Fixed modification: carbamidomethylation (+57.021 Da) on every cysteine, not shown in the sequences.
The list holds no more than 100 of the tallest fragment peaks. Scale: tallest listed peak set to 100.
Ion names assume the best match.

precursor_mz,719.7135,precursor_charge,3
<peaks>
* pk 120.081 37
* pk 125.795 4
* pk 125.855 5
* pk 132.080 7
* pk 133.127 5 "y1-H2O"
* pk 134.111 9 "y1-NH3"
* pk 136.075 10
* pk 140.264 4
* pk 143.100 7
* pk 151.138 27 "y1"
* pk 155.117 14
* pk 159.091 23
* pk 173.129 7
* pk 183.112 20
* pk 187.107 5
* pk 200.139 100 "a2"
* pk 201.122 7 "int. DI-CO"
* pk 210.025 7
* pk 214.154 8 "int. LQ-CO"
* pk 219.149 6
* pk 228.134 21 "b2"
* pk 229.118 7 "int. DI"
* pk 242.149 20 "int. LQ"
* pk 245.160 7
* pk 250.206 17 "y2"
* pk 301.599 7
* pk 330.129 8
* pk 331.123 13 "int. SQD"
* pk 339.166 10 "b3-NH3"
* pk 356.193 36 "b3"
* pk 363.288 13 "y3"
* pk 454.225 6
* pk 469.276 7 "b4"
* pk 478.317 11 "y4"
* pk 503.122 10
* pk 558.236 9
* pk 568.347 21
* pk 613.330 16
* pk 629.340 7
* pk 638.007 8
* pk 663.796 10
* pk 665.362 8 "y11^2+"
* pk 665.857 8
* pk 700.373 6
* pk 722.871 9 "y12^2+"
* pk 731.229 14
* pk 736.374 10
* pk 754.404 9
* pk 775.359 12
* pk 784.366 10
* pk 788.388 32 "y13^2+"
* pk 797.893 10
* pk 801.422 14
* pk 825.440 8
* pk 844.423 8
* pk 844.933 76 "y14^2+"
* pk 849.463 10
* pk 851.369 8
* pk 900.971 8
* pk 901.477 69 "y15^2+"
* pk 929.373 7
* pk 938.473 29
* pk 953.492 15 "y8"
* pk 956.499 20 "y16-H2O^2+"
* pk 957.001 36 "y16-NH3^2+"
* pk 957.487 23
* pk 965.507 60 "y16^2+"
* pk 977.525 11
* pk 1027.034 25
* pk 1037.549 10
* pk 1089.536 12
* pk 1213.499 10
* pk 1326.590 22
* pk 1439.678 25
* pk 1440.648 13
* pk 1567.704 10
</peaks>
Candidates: {"NLQLLMDR(+6)VDEMSQDIVK(+4)": "99%"}
Chemical formula: C84[13C]6H151[2H]4N25O31S2; Mass error: -1.3 ppm; From protein: Eukaryotic translation initiation factor 3 subunit H (EIF3H, O15372); Protein's organism: Homo sapiens

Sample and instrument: The origin of the sample is Homo sapiens. The study captures proteins bound to CGG repeat RNA inside cells to find regulators of repeat-associated non-AUG (RAN) translation in FXTAS. HEK293T cells were SILAC-labelled, with light cells expressing a PP7-tagged AUG-nLuc control RNA, medium cells a CGG100 repeat RNA and heavy cells a GGGGCC70 repeat RNA. Tagged RNAs were pulled down via FLAG-tagged PP7 coat protein under basal conditions or after thapsigargin-induced stress, in two independent experiments. Sample details: strain: HEK293T; material: cells; extract: FLAG pull-down of PP7-tagged RNA. Cleaved with trypsin. Acquired on Orbitrap Fusion with HCD.